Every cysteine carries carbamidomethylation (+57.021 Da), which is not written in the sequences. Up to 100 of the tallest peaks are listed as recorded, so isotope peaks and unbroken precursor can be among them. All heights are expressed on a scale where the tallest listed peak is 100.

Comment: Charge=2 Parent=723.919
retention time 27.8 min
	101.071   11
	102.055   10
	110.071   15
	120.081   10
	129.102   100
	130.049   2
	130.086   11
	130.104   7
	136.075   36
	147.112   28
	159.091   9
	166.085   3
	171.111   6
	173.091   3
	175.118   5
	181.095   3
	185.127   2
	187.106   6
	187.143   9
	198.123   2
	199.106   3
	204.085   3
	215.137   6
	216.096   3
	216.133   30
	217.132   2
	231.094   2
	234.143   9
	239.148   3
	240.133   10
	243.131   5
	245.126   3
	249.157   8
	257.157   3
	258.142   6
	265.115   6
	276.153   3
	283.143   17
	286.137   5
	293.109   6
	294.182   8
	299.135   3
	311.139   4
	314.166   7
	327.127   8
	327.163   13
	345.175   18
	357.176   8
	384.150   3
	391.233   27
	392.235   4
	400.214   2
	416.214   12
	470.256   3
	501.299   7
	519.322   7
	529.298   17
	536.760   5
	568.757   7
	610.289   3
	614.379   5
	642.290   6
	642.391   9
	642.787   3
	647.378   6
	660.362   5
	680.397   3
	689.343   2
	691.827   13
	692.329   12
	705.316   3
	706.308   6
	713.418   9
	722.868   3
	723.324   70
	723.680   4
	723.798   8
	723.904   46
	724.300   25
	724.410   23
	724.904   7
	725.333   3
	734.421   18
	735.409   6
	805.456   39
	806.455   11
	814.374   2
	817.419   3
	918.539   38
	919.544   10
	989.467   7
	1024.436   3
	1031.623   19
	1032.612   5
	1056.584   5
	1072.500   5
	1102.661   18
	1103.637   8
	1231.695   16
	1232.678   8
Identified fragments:
147.112 → y1
294.182 → y2
391.233 → y3
519.322 → y4
647.378 → y5
734.421 → y6
805.456 → y7
918.539 → y8
1031.623 → y9
1102.661 → y10
1231.695 → y11
680.397 → y12(2+)
216.133 → b2
345.175 → b3
416.214 → b4
529.298 → b5
642.391 → b6
713.418 → b7
129.102 → y1-H2O
130.086 → y1-NH3
198.123 → b2-H2O
199.106 → b2-NH3
327.163 → b3-H2O
501.299 → a5
185.127 → internal AL
216.096 → internal SQ
217.132 → internal PF-CO
245.126 → internal PF
101.071 → imm Q
102.055 → imm E
120.081 → imm F
130.104 → y1-H2O isotope
392.235 → y3 isotope
806.455 → y7 isotope
919.544 → y8 isotope
Proposed sequence: SKEALLASQKPFK, probability 99%
Modified residues: none | Formula: C66H111N17O19 | Explained intensity: 50% | Cleavages seen: 12 of 12 | Protein match: Protein FAM161A (FAM161A, Q3B820) | Taxon: Homo sapiens | Neutral mass: 1445.823 Da

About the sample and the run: Sample organism: Homo sapiens. Recorded for this sample: material: ejaculated spermatozoa. The protease used was trypsin. Which fragmentation method? HCD.